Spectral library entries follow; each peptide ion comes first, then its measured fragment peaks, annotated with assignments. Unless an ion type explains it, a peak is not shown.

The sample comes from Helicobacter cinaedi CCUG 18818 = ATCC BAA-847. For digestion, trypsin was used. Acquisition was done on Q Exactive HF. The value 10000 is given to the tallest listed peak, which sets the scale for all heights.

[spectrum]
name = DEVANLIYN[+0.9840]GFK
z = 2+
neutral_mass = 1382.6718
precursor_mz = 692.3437
|Peak m/z|I(rel)|Annotation|
|-----|-----|-----|
|102.055|258|imm E|
|120.081|491|imm F|
|129.102|767|y1-H2O|
|130.086|424|y1-NH3|
|136.075|374|imm Y|
|143.118|282|int VA-CO|
|147.113|906|y1|
|171.113|446|int VA|
|186.087|873|int AN|
|199.181|106|int LI-CO|
|200.139|465|int NL-CO|
|201.123|163|int EV-CO|
|211.108|127|int EV-H2O|
|217.082|4685|a2|
|227.065|105|b2-H2O|
|227.175|146|int LI|
|228.134|584|int NL|
|229.117|132|int EV|
|245.077|10000|b2|
|276.170|138|y2-H2O|
|285.155|632|int VAN|
|294.181|789|y2|
|299.171|1188|int ANL|
|316.151|252|a3|
|320.124|238|int N[+0.9840]GF|
|326.134|230|b3-H2O|
|336.120|234|int YN[+0.9840]G|
|341.219|484|int NLI|
|344.145|2288|b3|
|351.203|3049|y3|
|397.170|166|b4-H2O|
|398.241|414|int VANL|
|412.255|234|int ANLI|
|415.183|439|b4|
|448.219|530|y4-H2O|
|449.205|477|y4-NH3|
|466.230|4934|y4|
|483.188|238|int YN[+0.9840]GF|
|512.195|507|b5-NH3|
|529.224|175|b5|
|629.292|4912|y5|
|642.309|637|b6|
|742.376|2512|y6|
|855.462|1130|y7|
|952.481|311|y8-NH3|
|969.508|1422|y8|
|1023.522|452|y9-NH3|
|1040.539|1995|y9|
|1139.610|391|y10|
ID confidence: confident, 99%

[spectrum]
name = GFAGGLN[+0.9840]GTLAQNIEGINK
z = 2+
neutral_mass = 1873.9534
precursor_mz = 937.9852
|Peak m/z|I(rel)|Annotation|
|-----|-----|-----|
|101.072|571|imm Q|
|120.081|4368|imm F|
|129.102|3691|y1-H2O|
|130.087|987|y1-NH3|
|143.118|853|int GL-CO|
|147.113|2185|y1|
|171.112|1212|int GL|
|177.102|5410|a2|
|186.087|741|int AGG|
|205.097|4214|b2|
|228.134|1486|int NI|
|243.108|1320|int QN|
|243.146|645|y2-H2O|
|244.129|2170|y2-NH3|
|261.156|8071|y2|
|274.102|747|int N[+0.9840]GT|
|276.133|1074|b3|
|285.155|1691|int GIN|
|299.172|1042|int AGGL|
|343.160|662|int GGLN[+0.9840]|
|356.193|2057|int QNI|
|362.182|3962|a5|
|374.238|646|y3|
|390.175|2576|b5|
|414.199|1611|int NIEG|
|427.231|1157|int LAQN|
|431.260|6992|y4|
|475.269|4146|a6|
|485.250|1825|b6-H2O|
|503.261|1257|b6|
|542.295|1459|y5-H2O|
|560.304|6284|y5|
|673.389|2859|y6|
|758.342|909|b9-H2O|
|770.399|814|y7-NH3|
|787.427|5249|y7|
|898.460|2191|y8-NH3|
|915.487|3694|y8|
|986.525|8921|y9|
|1099.609|4622|y10|
|1200.649|3232|y11|
|1240.651|859|y12-NH3|
|1354.691|980|y13-H2O|
|1355.678|1531|y13-NH3|
|1372.708|10000|y13|
|1485.772|749|y14|
|1599.834|879|y16|
ID confidence: confident, 98%

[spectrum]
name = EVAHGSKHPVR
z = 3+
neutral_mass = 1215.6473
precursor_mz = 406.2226
|Peak m/z|I(rel)|Annotation|
|-----|-----|-----|
|102.055|849|a1|
|110.072|7212|imm H|
|158.092|348|y1-NH3|
|169.133|353|int PV-CO|
|171.114|280|int VA|
|175.119|3438|y1|
|181.109|901|int AH-CO|
|186.124|1890|y3++|
|195.087|878|int HG|
|197.129|331|int PV|
|201.123|4097|a2|
|209.103|2206|int AH|
|211.109|333|b2-H2O|
|229.120|449|b2|
|235.121|464|int HP|
|254.652|1362|y4++|
|274.187|611|y2|
|306.509|616|y8+++|
|330.187|466|y9+++|
|354.214|578|y3-NH3|
|371.240|10000|y3|
|382.220|715|y7-NH3++|
|390.725|915|y7++|
|400.220|1061|parent-H2O+++|
|410.218|560|int HGSK|
|419.203|798|b4-H2O|
|459.256|2037|y8++|
|494.775|1078|y9++|
|508.301|1445|y4|
|723.430|711|y6|
|780.450|3257|y7|
ID confidence: confident, 99%

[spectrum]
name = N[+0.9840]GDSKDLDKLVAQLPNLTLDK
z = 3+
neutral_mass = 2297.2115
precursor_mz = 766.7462
|Peak m/z|I(rel)|Annotation|
|-----|-----|-----|
|101.071|833|imm Q|
|129.102|5288|y1-H2O|
|130.086|686|y1-NH3|
|145.061|682|a2|
|147.113|1502|y1|
|173.056|950|b2|
|244.129|1008|y2-H2O|
|262.141|1297|y2|
|288.081|1295|b3|
|299.173|664|int VAQ|
|325.187|1594|int LPN|
|375.115|540|b4|
|375.224|875|y3|
|400.728|779|y7++|
|426.235|668|int PNLT|
|476.270|1350|y4|
|503.207|854|b5|
|535.260|1717|b10-H2O++|
|544.268|1056|b10++|
|589.356|829|y5|
|593.802|654|b11++|
|618.236|867|b6|
|654.345|1583|int PNLTLD|
|703.395|933|y6|
|782.438|909|y7-H2O|
|783.427|617|y7-NH3|
|800.451|10000|y7|
|828.349|536|b8-H2O|
|846.344|3016|b8|
|913.536|2573|y8|
|974.452|1475|b9|
|1024.573|1362|y9-NH3|
|1041.598|1201|y9|
|1069.520|520|b10-H2O|
|1087.522|1157|b10|
|1112.628|3414|y10|
|1211.703|1597|y11|
ID confidence: confident, 98%